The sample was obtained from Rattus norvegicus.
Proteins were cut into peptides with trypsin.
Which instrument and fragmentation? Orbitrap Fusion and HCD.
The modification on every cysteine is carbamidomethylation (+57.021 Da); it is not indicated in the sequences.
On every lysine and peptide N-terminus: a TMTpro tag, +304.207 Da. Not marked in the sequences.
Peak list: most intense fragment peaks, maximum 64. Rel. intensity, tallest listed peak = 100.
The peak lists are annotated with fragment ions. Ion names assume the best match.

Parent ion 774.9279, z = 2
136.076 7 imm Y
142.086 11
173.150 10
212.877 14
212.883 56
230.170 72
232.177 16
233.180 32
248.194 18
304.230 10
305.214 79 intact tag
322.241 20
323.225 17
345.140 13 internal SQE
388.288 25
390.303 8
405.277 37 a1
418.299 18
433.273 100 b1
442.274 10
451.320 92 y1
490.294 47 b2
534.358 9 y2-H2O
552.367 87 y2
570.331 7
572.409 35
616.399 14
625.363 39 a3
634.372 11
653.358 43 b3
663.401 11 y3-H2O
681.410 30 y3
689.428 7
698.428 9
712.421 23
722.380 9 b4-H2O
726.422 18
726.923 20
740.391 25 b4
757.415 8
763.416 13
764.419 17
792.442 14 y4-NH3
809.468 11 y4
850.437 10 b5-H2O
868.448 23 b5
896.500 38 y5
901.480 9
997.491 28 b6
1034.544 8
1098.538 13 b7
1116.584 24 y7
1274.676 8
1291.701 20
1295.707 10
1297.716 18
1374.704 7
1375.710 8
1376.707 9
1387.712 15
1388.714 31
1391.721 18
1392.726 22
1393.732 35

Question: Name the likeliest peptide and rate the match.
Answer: {"QGYSQETK": 0.99}